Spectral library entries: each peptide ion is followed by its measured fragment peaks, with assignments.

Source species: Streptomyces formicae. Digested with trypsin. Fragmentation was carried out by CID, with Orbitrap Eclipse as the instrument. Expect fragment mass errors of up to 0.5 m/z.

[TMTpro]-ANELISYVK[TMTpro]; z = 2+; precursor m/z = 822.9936
305.17 5
348.24 5 <a1>
376.26 19 <b1>
451.26 80 <y1>
490.24 13 <b2>
550.37 44 <y2>
551.00 4
551.42 4
591.48 4
619.28 39 <b3>
670.81 6
704.55 4
713.49 37 <y3>
732.45 78 <b4>
733.31 6 <b4+i>
782.66 5
787.85 7
792.42 3
800.52 100 <y4>
801.48 12 <y4+i>
802.62 4
805.31 5
813.93 18
814.41 44 <parent-H2O^2>
845.46 87 <b5>
846.14 7
846.57 8
913.55 55 <y5>
914.65 11 <y5+i>
915.51 3
932.48 41 <b6>
1026.62 29 <y6>
1077.16 5
1077.57 28 <b7-H2O>
1078.59 6
1095.67 26 <b7>
1096.55 4 <b7+i>
1155.71 11 <y7>
1156.17 4
1194.67 98 <b8>
1195.49 14 <b8+i>
1212.67 4
1269.69 29 <y8>
1270.28 8
1270.85 3
1340.76 9
1412.72 4
1413.84 9
1415.83 20
1469.79 4
1470.85 4
1471.77 6
1472.79 4
1483.83 16
1484.87 78
1485.85 24
1486.81 33
1487.84 74
1488.83 63
1489.33 3
1489.89 67
1490.87 49
1491.88 5
1518.79 3
ID confidence: confident

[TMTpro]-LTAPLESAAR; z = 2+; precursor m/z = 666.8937
272.13 5
305.15 3
337.29 2
340.98 4
390.28 4 <a1>
404.19 13 <y4>
405.10 2 <y4+i>
418.30 16 <b1>
429.07 13
451.32 2
499.81 5
519.31 4 <b2>
524.27 12
524.78 2
548.32 12
549.32 3
573.90 52
590.34 12 <b3>
608.40 72
617.35 5
628.78 2
631.53 4
632.03 10
640.52 5
643.82 3
644.99 5
645.71 4
646.33 3 <y6>
649.03 2
651.18 3
651.90 2
657.52 2
657.85 100 <parent-H2O^2>
658.35 12
658.72 4
716.79 6
717.34 9
725.90 2
726.31 3 <y7-NH3>
743.46 14 <y7>
800.51 3 <b5>
814.47 7 <y8>
915.43 27 <y9>
929.60 14 <b6>
930.39 4
957.55 3
1002.61 5
1028.55 3
1062.48 6
1087.57 3 <b8>
1103.60 7
1104.53 3
1158.62 8 <b9>
1159.70 2 <b9+i>
1171.57 10
1172.65 32
1173.20 2
1173.69 10
1174.62 10
1175.63 35
1176.61 28
1177.63 37
1178.62 25
1179.59 3
ID confidence: confident

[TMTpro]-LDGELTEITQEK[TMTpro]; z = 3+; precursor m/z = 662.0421
346.07 6
396.79 8
405.41 22 <y4^2>
451.32 100 <y1>
452.30 22 <y1+i>
458.85 6
474.18 6
522.82 27 <b7-H2O^2>
523.28 18
523.77 5
531.76 14 <b7^2>
532.31 12
544.30 10
552.93 7
562.23 6
579.20 9
579.81 22
580.38 84 <y2>
581.33 24 <y2+i>
588.33 45 <b8^2>
588.92 82
609.64 8
610.08 7
627.00 7
627.54 8
629.79 24
630.45 26
634.36 10
636.06 8
638.87 46 <b9^2>
639.42 54
640.08 6
644.35 27
645.13 13
648.31 6
650.09 6
650.51 13
650.87 13
653.35 14
653.81 7
694.22 7
703.33 6
708.38 23 <y3>
709.42 9 <y3+i>
767.31 43
767.89 85 <b11^2>
768.49 27
790.36 6
792.32 6
809.49 23 <y4>
810.48 12 <y4+i>
828.96 14
829.48 15
832.57 6 <b5>
833.44 6
933.57 6 <b6>
1038.50 5
1047.50 5
1062.49 20 <b7>
1063.59 17
1087.58 6
1175.66 14 <b8>
1176.66 20
1277.65 6
ID confidence: confident